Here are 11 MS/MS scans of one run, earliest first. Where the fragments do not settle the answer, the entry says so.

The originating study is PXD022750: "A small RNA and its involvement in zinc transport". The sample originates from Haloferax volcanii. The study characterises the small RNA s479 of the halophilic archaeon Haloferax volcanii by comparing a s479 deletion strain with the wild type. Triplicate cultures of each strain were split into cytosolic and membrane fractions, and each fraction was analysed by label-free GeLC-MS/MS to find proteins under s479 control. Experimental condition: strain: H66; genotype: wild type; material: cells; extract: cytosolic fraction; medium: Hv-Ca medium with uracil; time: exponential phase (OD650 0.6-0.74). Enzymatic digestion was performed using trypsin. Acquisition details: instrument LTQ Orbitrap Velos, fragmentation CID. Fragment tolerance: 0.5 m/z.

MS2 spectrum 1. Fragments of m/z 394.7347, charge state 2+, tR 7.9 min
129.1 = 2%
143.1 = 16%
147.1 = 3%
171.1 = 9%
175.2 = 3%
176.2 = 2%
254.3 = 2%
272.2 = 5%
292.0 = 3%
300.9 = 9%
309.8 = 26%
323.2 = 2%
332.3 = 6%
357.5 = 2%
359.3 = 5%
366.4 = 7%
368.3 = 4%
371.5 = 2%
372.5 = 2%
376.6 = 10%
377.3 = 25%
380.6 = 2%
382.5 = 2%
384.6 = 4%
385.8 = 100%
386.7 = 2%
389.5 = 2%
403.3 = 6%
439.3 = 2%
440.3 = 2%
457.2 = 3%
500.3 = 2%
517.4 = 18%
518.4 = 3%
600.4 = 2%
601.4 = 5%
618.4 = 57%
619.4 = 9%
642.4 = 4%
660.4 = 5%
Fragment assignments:
m/z 147.1: y1
m/z 332.3: y3
m/z 403.3: y4
m/z 517.4: y5
m/z 618.4: y6
m/z 309.8: y6++
m/z 366.4: y7++
m/z 171.1: b2
m/z 272.2: b3
m/z 457.2: b5
m/z 642.4: b7
m/z 129.1: y1-H2O
m/z 500.3: y5-NH3
m/z 600.4: y6-H2O
m/z 601.4: y6-NH3
m/z 300.9: y6-H2O++
m/z 368.3: b4-H2O
m/z 439.3: b5-H2O
m/z 440.3: b5-NH3
m/z 143.1: a2
m/z 385.8: p-H2O++
m/z 518.4: y5 iso1
m/z 619.4: y6 iso1
Top candidate: GLTNAGKK (prob. 0.99)

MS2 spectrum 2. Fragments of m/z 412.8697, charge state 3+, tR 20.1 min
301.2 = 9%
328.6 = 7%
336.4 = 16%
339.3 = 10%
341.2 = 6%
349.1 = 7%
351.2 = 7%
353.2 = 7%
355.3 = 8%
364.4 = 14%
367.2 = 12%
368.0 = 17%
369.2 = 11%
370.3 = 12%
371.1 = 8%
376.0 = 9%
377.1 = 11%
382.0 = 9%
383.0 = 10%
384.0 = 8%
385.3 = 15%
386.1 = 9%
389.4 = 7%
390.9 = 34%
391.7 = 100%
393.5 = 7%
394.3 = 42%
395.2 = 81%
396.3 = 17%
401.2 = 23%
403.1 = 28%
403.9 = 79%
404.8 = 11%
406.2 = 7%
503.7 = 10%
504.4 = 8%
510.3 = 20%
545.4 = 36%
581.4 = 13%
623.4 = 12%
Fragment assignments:
m/z 395.2: y3
m/z 510.3: y4
m/z 581.4: y5
m/z 545.4: y10++
m/z 328.6: b6++
m/z 364.4: b7++
m/z 396.3: y3 iso1
Top candidate: M[Oxidation]PKPADADTFK (prob. 0.99)

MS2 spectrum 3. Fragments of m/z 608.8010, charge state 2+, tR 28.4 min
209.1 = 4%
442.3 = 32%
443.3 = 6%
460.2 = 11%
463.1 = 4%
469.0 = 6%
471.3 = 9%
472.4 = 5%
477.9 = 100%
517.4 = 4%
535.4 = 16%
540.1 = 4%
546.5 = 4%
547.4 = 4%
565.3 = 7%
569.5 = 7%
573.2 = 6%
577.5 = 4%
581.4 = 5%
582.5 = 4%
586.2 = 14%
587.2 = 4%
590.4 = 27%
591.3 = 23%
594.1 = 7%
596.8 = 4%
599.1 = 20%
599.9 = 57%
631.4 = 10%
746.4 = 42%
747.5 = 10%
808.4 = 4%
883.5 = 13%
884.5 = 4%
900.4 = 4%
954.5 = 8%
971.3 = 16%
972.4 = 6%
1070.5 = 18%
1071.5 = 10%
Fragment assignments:
m/z 517.4: y5
m/z 631.4: y6
m/z 746.4: y7
m/z 883.5: y8
m/z 442.3: y8++
m/z 954.5: y9
m/z 477.9: y9++
m/z 535.4: y10++
m/z 471.3: b4
m/z 586.2: b5
m/z 900.4: b8
m/z 971.3: b9
m/z 1070.5: b10
m/z 599.9: p-H2O++
m/z 587.2: b5 iso1
m/z 747.5: y7 iso1
m/z 884.5: y8 iso1
m/z 972.4: b9 iso1
m/z 1071.5: b10 iso1
Top candidate: FDAHDNSLAVK (prob. 0.99)

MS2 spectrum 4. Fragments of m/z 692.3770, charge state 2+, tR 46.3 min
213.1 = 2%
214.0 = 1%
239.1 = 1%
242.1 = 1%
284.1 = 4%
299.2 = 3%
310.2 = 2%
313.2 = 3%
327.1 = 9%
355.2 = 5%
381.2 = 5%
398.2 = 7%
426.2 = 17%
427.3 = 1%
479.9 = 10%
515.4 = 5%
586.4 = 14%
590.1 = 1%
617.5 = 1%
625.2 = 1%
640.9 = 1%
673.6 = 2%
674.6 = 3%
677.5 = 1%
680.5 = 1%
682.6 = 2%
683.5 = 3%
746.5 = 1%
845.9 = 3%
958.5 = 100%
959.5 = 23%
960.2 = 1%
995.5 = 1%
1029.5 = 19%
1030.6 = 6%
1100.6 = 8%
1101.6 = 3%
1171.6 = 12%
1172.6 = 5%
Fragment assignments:
m/z 958.5: y8
m/z 479.9: y8++
m/z 1029.5: y9
m/z 515.4: y9++
m/z 1100.6: y10
m/z 1171.6: y11
m/z 586.4: y11++
m/z 284.1: b3
m/z 355.2: b4
m/z 426.2: b5
m/z 995.5: b10
m/z 327.1: a4
m/z 398.2: a5
m/z 683.5: p-H2O++
m/z 427.3: b5 iso1
m/z 959.5: y8 iso1
m/z 1030.6: y9 iso1
m/z 1101.6: y10 iso1
m/z 1172.6: y11 iso1
Top candidate: LVAAAPDEDLTLR (prob. 0.99)

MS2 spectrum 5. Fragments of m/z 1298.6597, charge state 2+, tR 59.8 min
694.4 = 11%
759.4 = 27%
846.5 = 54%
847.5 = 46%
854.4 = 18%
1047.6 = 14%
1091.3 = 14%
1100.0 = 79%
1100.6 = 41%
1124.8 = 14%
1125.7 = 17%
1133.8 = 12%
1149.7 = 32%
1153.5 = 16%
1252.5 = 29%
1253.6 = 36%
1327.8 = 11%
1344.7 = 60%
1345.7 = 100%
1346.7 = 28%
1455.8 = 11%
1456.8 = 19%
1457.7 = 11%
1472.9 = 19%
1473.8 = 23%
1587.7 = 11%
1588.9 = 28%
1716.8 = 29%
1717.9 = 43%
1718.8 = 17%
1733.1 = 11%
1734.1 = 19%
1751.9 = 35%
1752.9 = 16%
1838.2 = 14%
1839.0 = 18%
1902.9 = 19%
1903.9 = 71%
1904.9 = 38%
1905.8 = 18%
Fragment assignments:
m/z 759.4: y7
m/z 846.5: y8
m/z 1133.8: y11
m/z 1344.7: y13
m/z 1472.9: y14
m/z 1587.7: y15
m/z 1716.8: y16
m/z 1902.9: y17
m/z 1100.0: y20++
m/z 694.4: b7
m/z 1455.8: y14-NH3
Top candidate: VAEVPVVWEDQPNSTVSPVDTTVK (prob. 0.90)

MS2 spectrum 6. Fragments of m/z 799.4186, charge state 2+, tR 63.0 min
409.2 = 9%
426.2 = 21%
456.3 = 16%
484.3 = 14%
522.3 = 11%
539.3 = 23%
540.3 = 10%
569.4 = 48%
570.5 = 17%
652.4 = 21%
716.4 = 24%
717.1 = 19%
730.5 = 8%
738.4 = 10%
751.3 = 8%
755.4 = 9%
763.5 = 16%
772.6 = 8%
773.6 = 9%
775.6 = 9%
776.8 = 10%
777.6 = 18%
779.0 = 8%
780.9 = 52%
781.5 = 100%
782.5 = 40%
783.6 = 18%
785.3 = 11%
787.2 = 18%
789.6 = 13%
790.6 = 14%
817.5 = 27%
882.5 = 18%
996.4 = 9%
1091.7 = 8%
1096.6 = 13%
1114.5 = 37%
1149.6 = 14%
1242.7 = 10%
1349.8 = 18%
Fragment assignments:
m/z 716.4: y7
m/z 817.5: y8
m/z 1114.5: y11
m/z 1242.7: y13
m/z 484.3: b5
m/z 652.4: b7
m/z 781.5: b8
m/z 882.5: b9
m/z 1149.6: b12
m/z 1349.8: b14
m/z 1096.6: y11-H2O
m/z 763.5: b8-H2O
m/z 456.3: a5
m/z 790.6: p-H2O++
m/z 782.5: b8 iso1
Top candidate: ELLGAPAETPGLTVTE (prob. 0.90)

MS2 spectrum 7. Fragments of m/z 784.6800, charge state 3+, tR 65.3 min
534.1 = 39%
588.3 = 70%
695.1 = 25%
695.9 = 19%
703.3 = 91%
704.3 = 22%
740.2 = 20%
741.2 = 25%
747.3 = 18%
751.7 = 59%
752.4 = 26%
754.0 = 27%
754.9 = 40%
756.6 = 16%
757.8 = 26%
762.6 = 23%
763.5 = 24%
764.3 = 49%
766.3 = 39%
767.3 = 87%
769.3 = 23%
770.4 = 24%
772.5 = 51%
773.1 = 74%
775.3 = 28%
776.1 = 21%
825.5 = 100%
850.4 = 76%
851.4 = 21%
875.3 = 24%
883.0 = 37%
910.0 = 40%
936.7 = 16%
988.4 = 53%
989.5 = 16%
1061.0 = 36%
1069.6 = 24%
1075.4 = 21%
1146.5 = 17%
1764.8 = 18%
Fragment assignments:
m/z 588.3: y6
m/z 703.3: y7
m/z 850.4: y8
m/z 910.0: y17++
m/z 534.1: b5
m/z 875.3: b8
m/z 988.4: b9
m/z 1075.4: b10
m/z 1146.5: b11
m/z 695.1: b13++
m/z 751.7: b14++
m/z 825.5: b15++
m/z 1764.8: b16
m/z 883.0: b16++
m/z 1061.0: b20++
m/z 704.3: y7 iso1
m/z 851.4: y8 iso1
m/z 989.5: b9 iso1
Top candidate: M[Oxidation]GEEAPDELSAQDLFDPGTTGR (prob. 0.90)

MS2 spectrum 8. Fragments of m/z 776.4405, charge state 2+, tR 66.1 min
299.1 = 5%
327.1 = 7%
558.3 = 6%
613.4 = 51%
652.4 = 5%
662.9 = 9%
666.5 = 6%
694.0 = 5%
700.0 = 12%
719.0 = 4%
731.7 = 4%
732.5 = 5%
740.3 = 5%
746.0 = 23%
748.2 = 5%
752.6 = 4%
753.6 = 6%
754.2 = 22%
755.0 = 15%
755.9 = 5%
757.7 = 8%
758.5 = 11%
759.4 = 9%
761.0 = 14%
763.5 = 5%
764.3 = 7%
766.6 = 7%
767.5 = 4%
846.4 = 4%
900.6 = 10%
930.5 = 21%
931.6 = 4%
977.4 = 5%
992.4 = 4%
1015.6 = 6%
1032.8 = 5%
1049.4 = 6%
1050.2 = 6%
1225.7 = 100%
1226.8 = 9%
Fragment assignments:
m/z 900.6: y8
m/z 1015.6: y9
m/z 1225.7: y11
m/z 613.4: y11++
m/z 662.9: y12++
m/z 748.2: y14++
m/z 327.1: b4
m/z 652.4: b7
m/z 299.1: a4
m/z 1226.8: y11 iso1
Top candidate: GVAVPIDPESVILSR (prob. 0.90)

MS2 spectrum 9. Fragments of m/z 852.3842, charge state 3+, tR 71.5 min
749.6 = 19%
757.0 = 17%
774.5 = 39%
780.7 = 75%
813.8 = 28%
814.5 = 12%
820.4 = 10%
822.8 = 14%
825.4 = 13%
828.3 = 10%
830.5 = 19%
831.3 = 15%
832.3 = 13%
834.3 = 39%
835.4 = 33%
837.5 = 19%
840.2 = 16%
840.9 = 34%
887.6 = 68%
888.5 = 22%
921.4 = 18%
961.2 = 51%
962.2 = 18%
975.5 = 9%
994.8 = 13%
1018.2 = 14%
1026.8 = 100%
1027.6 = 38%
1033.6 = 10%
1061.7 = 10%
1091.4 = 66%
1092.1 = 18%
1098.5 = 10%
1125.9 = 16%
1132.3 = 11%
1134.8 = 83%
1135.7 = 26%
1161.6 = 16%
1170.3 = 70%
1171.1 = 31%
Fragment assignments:
m/z 749.6: y14++
m/z 813.8: y15++
m/z 887.6: y16++
m/z 961.2: y17++
m/z 1026.8: y18++
m/z 1091.4: y19++
m/z 1134.8: y20++
m/z 1170.3: y21++
m/z 780.7: y21+++
Top candidate: SEASEMM[Oxidation]FETENALHEGTVLTGR (prob. 0.70); alternatively SEASEM[Oxidation]MFETENALHEGTVLTGR (prob. 0.20)
Positional isomers that this scan does not fully resolve.

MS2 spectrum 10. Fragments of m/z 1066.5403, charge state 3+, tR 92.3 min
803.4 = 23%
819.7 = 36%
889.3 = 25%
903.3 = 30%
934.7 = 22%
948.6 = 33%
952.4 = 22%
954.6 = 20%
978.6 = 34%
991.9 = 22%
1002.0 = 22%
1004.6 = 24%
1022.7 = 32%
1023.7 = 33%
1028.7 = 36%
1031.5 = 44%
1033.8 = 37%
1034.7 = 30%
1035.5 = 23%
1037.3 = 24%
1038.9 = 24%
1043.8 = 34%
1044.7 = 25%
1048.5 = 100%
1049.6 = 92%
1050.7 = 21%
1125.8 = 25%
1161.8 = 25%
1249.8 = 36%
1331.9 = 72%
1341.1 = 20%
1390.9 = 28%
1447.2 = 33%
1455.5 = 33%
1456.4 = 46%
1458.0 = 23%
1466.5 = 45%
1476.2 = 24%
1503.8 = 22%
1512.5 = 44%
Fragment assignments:
m/z 819.7: y7
m/z 1390.9: b13
m/z 1125.8: b22++
m/z 1341.1: b26++
m/z 1512.5: b29++
m/z 1331.9: b26-H2O++
m/z 948.6: y8 or b18++
Top candidate: TM[Oxidation]PLFEEAVDAGIDATFAAGLLESTLTELR (prob. 0.60)

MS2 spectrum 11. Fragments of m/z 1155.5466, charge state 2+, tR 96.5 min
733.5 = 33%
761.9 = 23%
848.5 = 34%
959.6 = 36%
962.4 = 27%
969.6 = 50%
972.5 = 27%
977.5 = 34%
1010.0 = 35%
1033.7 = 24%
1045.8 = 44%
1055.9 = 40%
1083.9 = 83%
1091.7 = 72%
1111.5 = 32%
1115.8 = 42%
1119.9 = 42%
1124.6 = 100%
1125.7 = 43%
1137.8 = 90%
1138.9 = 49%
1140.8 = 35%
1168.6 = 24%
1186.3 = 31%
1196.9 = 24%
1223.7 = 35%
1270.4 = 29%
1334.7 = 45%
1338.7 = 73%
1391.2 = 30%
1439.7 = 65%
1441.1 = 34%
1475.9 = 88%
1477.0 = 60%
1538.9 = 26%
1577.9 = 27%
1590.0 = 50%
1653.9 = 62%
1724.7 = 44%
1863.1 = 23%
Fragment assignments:
m/z 733.5: y7
m/z 848.5: y8
m/z 977.5: y9
m/z 1124.6: y10
m/z 1223.7: y11
m/z 1338.7: y12
m/z 1439.7: y13
m/z 1538.9: y14
m/z 1653.9: y15
m/z 1724.7: y16
m/z 969.6: y19++
m/z 972.5: b11
m/z 1577.9: b16
m/z 1863.1: y18-H2O
m/z 1168.6: b13-H2O
m/z 1125.7: y10 iso1
Top candidate: DASVGGVADVTDVFEDSDSGVIR (prob. 0.90)